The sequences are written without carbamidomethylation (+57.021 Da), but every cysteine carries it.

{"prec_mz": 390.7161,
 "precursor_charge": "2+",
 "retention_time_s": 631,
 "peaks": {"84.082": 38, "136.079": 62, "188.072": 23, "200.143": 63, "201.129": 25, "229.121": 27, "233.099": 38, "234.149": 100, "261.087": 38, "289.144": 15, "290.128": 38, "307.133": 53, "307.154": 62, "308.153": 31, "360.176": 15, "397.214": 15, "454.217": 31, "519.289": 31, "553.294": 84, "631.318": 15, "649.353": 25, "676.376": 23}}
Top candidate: NIVGYSK
Confidence in the match: high, 85%
Other contenders: none found
Modifications: none | Calculated mass: 779.4178 Da | Mass error: -0.1 ppm | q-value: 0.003 | Source protein: Carbamoyl phosphate synthase large chain (carB, O25577) | Protein's organism: Helicobacter pylori | Residues the ladder does not order: N1-I2, V3-G4, S6-K7
Ion assignments: y2 at 234.149, y5 at 553.294, a2 at 200.143, K-NH3 immonium at 84.082, y6-NH3 at 649.353, y3 at 397.214

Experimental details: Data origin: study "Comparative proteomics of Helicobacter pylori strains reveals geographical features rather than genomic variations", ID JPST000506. Conditions of this sample: organism: Helicobacter pylori. Digestion of the proteins employed trypsin.